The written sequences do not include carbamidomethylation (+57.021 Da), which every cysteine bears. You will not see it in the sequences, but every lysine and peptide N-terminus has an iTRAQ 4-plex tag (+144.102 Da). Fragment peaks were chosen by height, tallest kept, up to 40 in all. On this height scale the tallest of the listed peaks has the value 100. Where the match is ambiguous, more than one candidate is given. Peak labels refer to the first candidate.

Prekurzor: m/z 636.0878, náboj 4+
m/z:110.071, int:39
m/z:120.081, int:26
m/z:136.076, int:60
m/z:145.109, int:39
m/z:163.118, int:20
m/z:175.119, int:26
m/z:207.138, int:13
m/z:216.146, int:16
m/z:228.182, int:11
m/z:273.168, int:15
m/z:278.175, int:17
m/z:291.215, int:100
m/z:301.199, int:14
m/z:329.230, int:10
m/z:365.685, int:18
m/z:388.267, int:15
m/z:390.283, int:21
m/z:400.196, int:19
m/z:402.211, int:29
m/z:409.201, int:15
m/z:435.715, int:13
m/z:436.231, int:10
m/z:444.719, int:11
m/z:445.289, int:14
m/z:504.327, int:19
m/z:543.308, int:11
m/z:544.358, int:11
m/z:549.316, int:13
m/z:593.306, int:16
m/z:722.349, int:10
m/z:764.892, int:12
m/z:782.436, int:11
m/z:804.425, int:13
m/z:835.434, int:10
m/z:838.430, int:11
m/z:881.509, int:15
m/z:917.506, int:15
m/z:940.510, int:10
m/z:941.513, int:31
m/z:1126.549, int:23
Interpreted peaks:
ion	m/z
y1 +K	291.215
y2 +V	390.283
y3 +N	504.327
b1 +Q	273.168
b2 +E	402.211
b11++	764.892
b12++ +F	838.430
internal-KEF	549.316
F immonium	120.081
Y immonium	136.076
intact tag	145.109
Candidate sequences:
#1 QEPGSNQEIKEFAAGYNVK: fairly high
Formula: C104[13C]9H177N28[15N]3O35
Precursor mass error: -0.6 ppm
Matched intensity: 43%
Backbone bonds with an ion: 7 of 18
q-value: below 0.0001
Observed mass: 2540.322 Da
Order not shown by the fragments: P3-E11, A13-Y16

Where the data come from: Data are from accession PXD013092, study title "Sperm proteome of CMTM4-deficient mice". Source species: Mus musculus. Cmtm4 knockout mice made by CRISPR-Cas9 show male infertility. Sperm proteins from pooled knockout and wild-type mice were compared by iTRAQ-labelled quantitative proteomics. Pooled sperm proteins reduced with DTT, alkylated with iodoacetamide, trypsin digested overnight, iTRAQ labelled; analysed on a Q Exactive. Sample conditions: material: sperm; itraq mix: Cmtm4 knockout and wild type. Proteolytic enzyme: trypsin. What were the spectra measured on? Q Exactive.